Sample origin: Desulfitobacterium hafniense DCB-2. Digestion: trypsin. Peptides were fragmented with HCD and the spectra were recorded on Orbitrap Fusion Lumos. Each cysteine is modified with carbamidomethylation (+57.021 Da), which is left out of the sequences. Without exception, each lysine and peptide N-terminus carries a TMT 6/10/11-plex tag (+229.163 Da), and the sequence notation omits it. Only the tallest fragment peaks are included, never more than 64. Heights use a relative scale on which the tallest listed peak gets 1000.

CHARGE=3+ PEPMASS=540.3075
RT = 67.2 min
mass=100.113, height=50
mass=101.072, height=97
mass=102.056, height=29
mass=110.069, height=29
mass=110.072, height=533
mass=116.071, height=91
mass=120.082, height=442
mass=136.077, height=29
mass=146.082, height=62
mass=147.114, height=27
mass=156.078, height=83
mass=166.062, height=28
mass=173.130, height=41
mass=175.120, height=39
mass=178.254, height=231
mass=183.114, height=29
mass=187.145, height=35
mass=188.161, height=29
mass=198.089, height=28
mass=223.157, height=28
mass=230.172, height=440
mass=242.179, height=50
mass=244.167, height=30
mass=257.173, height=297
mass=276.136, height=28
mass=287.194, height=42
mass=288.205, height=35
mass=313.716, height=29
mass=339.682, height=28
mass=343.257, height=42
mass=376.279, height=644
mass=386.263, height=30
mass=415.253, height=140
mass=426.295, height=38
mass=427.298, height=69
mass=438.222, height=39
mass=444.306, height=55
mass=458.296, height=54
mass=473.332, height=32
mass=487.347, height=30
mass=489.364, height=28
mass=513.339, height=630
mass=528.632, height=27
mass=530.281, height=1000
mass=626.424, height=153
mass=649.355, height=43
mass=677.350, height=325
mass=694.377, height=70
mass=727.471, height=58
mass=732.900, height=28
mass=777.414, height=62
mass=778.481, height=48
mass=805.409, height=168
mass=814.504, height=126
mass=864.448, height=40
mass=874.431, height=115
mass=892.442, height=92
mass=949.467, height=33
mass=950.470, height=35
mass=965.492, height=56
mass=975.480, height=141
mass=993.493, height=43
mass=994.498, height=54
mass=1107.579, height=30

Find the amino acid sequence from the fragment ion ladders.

The precursor ion (m/z 540.3075, charge 3+) has a neutral mass of 1617.901 Da.

y series from the C-terminal end, starting value H2O + H+ (19.018):
y1 376.279: +357.261 = K(+229.16)
y2 513.339: +137.060 = H
y3 626.424: +113.085 = L/I
y4 727.471: +101.047 = T
y5 814.504: +87.033 = S
From the last y ion up to MH+: 804.40 = an unresolved gap

b ions: N-terminus first, starting mass one proton (1.007):
b1 287.194: +286.187 = G with the terminal +229.16
b2 415.253: +128.059 = Q
b3 530.281: +115.028 = D
b4 677.350: +147.069 = F
b5 805.409: +128.059 = Q
b6 892.442: +87.033 = S
b7 993.493: +101.051 = T
Last b -> MH+ - H2O (whole peptide): 607.40 = an unresolved gap

GQDFQSTLHK is the matched peptide, and its calculated mass is 1617.888 Da. These steps cannot tell L from I.

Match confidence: 99%
Fragment annotation:
  101.072 Q immonium
  110.072 H immonium
  120.082 F immonium
  230.172 whole tag
  257.173 y2(2+)
  276.136 int FQ
  287.194 b1
  313.716 y3(2+)
  376.279 y1
  415.253 b2
  513.339 y2
  530.281 b3
  626.424 y3
  649.355 a4
  677.350 b4
  727.471 y4
  777.414 a5
  805.409 b5
  814.504 y5
  864.448 a6
  874.431 b6-18
  892.442 b6
  965.492 a7
  975.480 b7-18
  993.493 b7
  994.498 b7 M+1